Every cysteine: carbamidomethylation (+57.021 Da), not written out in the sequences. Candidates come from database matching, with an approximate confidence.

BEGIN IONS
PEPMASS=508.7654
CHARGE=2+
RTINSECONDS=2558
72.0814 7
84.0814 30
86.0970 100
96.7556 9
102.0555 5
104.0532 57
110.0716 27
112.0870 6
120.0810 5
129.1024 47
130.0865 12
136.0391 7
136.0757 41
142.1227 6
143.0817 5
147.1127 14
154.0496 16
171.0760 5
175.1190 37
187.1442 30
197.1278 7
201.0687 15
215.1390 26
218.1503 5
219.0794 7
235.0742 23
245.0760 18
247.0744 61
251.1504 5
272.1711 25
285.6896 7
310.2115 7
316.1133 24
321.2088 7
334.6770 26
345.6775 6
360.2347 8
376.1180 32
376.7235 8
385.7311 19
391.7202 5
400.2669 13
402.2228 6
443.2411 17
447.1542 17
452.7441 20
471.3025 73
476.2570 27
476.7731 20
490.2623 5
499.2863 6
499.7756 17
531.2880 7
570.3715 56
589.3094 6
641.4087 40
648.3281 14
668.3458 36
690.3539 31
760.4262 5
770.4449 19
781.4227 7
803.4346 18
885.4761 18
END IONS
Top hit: MDEAVAKPR - 99%
Formula: C42H73N13O14S
Error: +4.1 ppm
Bond coverage: 8 of 8
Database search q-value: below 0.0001
Order not shown by the fragments: none
Peak assignments: 471.30 -> y4; 247.07 -> b2; 104.05 -> imm M; 570.37 -> y5; 641.41 -> y6; 175.12 -> y1; 376.12 -> b3; 84.08 -> imm K-NH3; 272.17 -> y2; 316.11 -> int. DEA; 770.44 -> y7; 385.73 -> y7++; 245.08 -> int. DE; 885.48 -> y8; 443.24 -> y8++; 447.15 -> b4; 400.27 -> y3; 376.72 -> y7-H2O++; 321.21 -> y6++; 219.08 -> a2; 285.69 -> y5++; 72.08 -> imm V; 112.09 -> imm R-NH3; 102.06 -> imm E

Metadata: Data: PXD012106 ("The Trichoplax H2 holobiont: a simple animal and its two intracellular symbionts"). The sample material stems from Trichoplax sp. H2. Sample details: material: whole animals. Protease: trypsin. Spectra were recorded on Q Exactive using HCD fragmentation.